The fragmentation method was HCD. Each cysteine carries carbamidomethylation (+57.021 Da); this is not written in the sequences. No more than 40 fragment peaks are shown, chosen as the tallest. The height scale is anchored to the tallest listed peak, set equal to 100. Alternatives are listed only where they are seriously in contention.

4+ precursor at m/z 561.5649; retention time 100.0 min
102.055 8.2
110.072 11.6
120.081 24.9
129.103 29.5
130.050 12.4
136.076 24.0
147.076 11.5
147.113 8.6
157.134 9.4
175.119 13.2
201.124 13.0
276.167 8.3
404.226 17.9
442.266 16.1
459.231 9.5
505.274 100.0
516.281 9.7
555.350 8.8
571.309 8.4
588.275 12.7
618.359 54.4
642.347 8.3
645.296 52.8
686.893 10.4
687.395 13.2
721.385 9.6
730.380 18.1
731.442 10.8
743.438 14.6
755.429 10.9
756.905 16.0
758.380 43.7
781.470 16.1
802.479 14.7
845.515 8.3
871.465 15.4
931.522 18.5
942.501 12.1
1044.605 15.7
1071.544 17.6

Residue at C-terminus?
Arginine (R).

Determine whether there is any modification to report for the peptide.
No, none to report.

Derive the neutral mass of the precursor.
With 1.00728 as the proton mass, (m/z − 1.00728) × 4 = 2242.230 Da.

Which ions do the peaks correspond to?
175.12  y1
276.17  y2
404.23  y3
505.27  y4
618.36  y5
731.44  y6
802.48  y7
931.52  y8
1044.61  y9
686.89  y12 2+
743.44  y13 2+
459.23  b5
588.28  b6
645.30  b7
758.38  b8
871.47  b9
942.50  b10
1071.54  b11
721.39  b14 2+
756.91  b15 2+
442.27  int LAEK
102.06  imm(E)
687.40  y12 2+ isotope

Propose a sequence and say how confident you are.
RSGGTEGLLAEKLEALITQTR (99%)

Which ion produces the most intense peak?
What appears at m/z 505.274 is y4, namely the last 4 residues (TQTR), charge 1+.

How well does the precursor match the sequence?
The theoretical m/z is 561.5643, which gives an error of +1.1 ppm.